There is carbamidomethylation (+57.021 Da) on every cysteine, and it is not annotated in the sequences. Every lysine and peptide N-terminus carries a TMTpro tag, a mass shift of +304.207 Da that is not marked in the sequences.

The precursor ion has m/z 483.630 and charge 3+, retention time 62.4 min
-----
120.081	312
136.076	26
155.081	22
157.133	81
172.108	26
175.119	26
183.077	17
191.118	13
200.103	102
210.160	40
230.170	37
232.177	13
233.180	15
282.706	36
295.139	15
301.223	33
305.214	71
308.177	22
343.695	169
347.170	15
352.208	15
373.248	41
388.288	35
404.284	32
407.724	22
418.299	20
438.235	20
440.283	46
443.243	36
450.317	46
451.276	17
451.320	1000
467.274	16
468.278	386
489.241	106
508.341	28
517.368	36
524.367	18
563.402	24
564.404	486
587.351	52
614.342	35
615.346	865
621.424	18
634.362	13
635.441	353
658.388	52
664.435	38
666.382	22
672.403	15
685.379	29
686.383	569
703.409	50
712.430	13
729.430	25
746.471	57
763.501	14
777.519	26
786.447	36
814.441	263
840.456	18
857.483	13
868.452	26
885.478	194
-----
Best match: YFAQALK 0.99
Modifications: only the fixed ones
Formula: C57[13C]14H111N11[15N]4O16
Calculated mass: 1447.8684 Da
Species: Mus musculus
Observed mass: 1447.868 Da
Stretches of unproven order: none
Fragment ions:
120.081	imm. F
136.076	imm. Y
172.108	int AQ-CO
200.103	int AQ
282.706	y2^2+
305.214	tag ion
347.170	int FAQ
440.283	a1
451.320	y1
468.278	b1
564.404	y2
587.351	a2
615.346	b2
635.441	y3
658.388	a3
686.383	b3
746.471	y4-NH3
763.501	y4
786.447	a4
814.441	b4
857.483	a5
868.452	b5-NH3
885.478	b5

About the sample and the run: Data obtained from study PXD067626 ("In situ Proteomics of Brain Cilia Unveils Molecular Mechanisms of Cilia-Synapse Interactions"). The sample comes from Mus musculus. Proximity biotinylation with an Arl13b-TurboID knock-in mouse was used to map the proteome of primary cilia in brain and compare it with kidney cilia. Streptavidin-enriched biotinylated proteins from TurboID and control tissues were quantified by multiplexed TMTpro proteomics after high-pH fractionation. Experimental condition: extract: streptavidin-enriched biotinylated proteins; fraction: fraction 10. The digestion used trypsin. Fragmentation type: HCD.